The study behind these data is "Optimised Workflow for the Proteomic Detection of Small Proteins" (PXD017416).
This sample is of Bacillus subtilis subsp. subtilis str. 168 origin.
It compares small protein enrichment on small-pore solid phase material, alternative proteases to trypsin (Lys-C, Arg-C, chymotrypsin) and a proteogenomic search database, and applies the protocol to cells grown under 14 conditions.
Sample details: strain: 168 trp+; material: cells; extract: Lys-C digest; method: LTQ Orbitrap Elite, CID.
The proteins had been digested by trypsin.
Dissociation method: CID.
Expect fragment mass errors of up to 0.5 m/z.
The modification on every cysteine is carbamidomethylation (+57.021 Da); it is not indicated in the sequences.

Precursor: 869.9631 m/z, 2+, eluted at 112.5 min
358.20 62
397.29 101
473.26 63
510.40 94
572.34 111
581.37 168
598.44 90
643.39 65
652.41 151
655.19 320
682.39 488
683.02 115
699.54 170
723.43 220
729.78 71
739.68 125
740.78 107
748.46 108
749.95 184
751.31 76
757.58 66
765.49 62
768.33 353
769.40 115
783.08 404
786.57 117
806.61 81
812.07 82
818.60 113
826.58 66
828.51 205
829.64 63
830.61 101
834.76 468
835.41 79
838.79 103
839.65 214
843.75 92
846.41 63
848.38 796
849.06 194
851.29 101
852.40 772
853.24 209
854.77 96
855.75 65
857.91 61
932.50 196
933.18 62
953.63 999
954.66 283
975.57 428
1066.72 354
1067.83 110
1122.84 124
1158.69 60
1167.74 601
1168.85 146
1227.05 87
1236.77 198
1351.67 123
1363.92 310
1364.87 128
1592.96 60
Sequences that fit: {"[Carbamyl]-MSNPVTITEAAALHIK": "likely, 80%"}
Measured neutral mass: 1737.912 Da
Interpreted peaks:
- y3, 397.29
- y4, 510.40
- y5, 581.37
- y6, 652.41
- y7, 723.43
- y8, 852.40
- y9, 953.63
- y10, 1066.72
- y11, 1167.74
- y13, 1363.92
- y13^2, 682.39
- y14^2, 739.68
- y15^2, 783.08
- b4, 473.26
- b5, 572.34
- b7, 786.57
- b11, 1158.69
- b15, 1592.96
- y8-NH3, 835.41
- b3-H2O, 358.20
- b6-H2O, 655.19
- b7-H2O, 768.33
- y8 M+1, 853.24
- y9 M+1, 954.66
- y10 M+1, 1067.83
- y11 M+1, 1168.85
- y13 M+1, 1364.87